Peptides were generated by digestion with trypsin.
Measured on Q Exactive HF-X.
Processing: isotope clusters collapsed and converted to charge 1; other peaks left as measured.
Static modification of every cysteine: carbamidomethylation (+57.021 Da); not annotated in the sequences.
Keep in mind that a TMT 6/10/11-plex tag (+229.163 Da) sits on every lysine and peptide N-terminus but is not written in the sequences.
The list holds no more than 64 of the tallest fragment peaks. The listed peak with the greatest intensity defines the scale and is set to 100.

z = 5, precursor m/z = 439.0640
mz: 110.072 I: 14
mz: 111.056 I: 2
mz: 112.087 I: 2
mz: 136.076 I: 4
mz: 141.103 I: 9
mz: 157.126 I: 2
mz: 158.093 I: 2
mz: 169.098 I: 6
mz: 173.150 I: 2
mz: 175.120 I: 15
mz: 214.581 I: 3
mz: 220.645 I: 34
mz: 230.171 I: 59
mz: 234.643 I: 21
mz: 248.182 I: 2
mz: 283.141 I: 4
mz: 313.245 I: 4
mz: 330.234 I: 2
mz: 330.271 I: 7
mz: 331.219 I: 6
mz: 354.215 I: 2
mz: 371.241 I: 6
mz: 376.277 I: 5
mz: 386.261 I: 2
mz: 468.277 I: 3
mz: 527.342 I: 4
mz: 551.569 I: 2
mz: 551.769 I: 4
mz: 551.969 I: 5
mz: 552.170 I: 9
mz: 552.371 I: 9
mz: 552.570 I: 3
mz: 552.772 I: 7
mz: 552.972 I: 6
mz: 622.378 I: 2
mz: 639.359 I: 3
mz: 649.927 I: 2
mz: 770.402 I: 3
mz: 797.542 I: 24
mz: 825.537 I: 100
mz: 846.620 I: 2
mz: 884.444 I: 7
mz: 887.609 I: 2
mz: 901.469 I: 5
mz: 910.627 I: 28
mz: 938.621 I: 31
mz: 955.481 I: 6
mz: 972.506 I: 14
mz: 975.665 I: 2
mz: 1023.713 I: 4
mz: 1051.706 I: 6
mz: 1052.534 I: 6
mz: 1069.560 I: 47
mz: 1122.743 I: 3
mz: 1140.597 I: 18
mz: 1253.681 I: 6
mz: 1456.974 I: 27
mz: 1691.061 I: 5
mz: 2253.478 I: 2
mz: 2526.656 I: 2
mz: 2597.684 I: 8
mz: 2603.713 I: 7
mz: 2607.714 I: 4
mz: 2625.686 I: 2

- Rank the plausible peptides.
  THKIIAPANMERPVR - 99%

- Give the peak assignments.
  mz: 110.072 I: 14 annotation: imm. H
mz: 111.056 I: 2 annotation: unassigned
mz: 112.087 I: 2 annotation: imm. R-NH3
mz: 136.076 I: 4 annotation: unassigned
mz: 141.103 I: 9 annotation: internal AP-CO
mz: 157.126 I: 2 annotation: unassigned
mz: 158.093 I: 2 annotation: y1-NH3
mz: 169.098 I: 6 annotation: internal AP
mz: 173.150 I: 2 annotation: unassigned
mz: 175.120 I: 15 annotation: y1
mz: 214.581 I: 3 annotation: unassigned
mz: 220.645 I: 34 annotation: unassigned
mz: 230.171 I: 59 annotation: tag ion
mz: 234.643 I: 21 annotation: b2(2+)
mz: 248.182 I: 2 annotation: unassigned
mz: 283.141 I: 4 annotation: internal PAN
mz: 313.245 I: 4 annotation: unassigned
mz: 330.234 I: 2 annotation: unassigned
mz: 330.271 I: 7 annotation: unassigned
mz: 331.219 I: 6 annotation: b1
mz: 354.215 I: 2 annotation: y3-NH3
mz: 371.241 I: 6 annotation: y3
mz: 376.277 I: 5 annotation: unassigned
mz: 386.261 I: 2 annotation: unassigned
mz: 468.277 I: 3 annotation: b2
mz: 527.342 I: 4 annotation: y4
mz: 551.569 I: 2 annotation: unassigned
mz: 551.769 I: 4 annotation: unassigned
mz: 551.969 I: 5 annotation: unassigned
mz: 552.170 I: 9 annotation: unassigned
mz: 552.371 I: 9 annotation: unassigned
mz: 552.570 I: 3 annotation: unassigned
mz: 552.772 I: 7 annotation: unassigned
mz: 552.972 I: 6 annotation: unassigned
mz: 622.378 I: 2 annotation: unassigned
mz: 639.359 I: 3 annotation: y5-NH3
mz: 649.927 I: 2 annotation: unassigned
mz: 770.402 I: 3 annotation: y6-NH3
mz: 797.542 I: 24 annotation: a3
mz: 825.537 I: 100 annotation: b3
mz: 846.620 I: 2 annotation: unassigned
mz: 884.444 I: 7 annotation: y7-NH3
mz: 887.609 I: 2 annotation: unassigned
mz: 901.469 I: 5 annotation: y7
mz: 910.627 I: 28 annotation: a4
mz: 938.621 I: 31 annotation: b4
mz: 955.481 I: 6 annotation: y8-NH3
mz: 972.506 I: 14 annotation: y8
mz: 975.665 I: 2 annotation: unassigned
mz: 1023.713 I: 4 annotation: a5
mz: 1051.706 I: 6 annotation: b5
mz: 1052.534 I: 6 annotation: y9-NH3
mz: 1069.560 I: 47 annotation: y9
mz: 1122.743 I: 3 annotation: b6
mz: 1140.597 I: 18 annotation: y10
mz: 1253.681 I: 6 annotation: y11
mz: 1456.974 I: 27 annotation: unassigned
mz: 1691.061 I: 5 annotation: unassigned
mz: 2253.478 I: 2 annotation: unassigned
mz: 2526.656 I: 2 annotation: unassigned
mz: 2597.684 I: 8 annotation: unassigned
mz: 2603.713 I: 7 annotation: unassigned
mz: 2607.714 I: 4 annotation: unassigned
mz: 2625.686 I: 2 annotation: unassigned

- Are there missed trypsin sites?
  1: after K3.